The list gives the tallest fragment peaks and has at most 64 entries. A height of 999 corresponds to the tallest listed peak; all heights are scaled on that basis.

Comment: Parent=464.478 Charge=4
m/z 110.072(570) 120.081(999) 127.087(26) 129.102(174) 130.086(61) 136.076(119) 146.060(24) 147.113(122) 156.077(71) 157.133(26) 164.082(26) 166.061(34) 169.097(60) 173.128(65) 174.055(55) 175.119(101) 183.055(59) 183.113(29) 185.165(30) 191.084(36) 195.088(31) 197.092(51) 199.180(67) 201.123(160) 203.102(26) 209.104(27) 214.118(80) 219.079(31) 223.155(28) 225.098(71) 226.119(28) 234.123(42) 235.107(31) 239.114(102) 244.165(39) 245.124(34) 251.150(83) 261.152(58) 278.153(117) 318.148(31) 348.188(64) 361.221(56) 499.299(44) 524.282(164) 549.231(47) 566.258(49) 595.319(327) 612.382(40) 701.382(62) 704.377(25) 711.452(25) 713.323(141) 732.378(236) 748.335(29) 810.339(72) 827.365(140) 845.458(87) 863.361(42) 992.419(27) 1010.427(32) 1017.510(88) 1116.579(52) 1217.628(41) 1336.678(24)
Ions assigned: 110.072 imm(H); 120.081 imm(F); 136.076 imm(Y); 173.128 int(TV-CO); 175.119 y1; 183.113 int(TV-H2O); 201.123 int(TV); 209.104 int(HA); 223.155 int(LH-CO); 235.107 a2; 239.114 int(HT); 245.124 y2-NH3; 251.150 int(LH); 361.221 y3; 524.282 y4; 595.319 y5; 732.378 y6; 845.458 y7; 992.419 b9-H2O; 1010.427 b9; 1017.510 y9; 1116.579 y10; 1217.628 y11; 1336.678 y12-H2O
Proposed sequence: FN(deam)HTHTVGDLHAYVSR, 90%
Molecular formula: C82H119N25O25 | Monoisotopic mass: 1853.8809 Da | Bonds covered: 9 of 15 | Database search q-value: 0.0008 | Measured neutral mass: 1853.883 Da | Order not fixed by the main ion series: F1-H5, G8-D9, V14-S15

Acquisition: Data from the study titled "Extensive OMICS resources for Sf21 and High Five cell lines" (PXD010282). Species in the dataset: Spodoptera frugiperda and Trichoplusia ni. The enzyme used for digestion was trypsin. Fragments with a clear isotope pattern were recalculated as singly charged ions.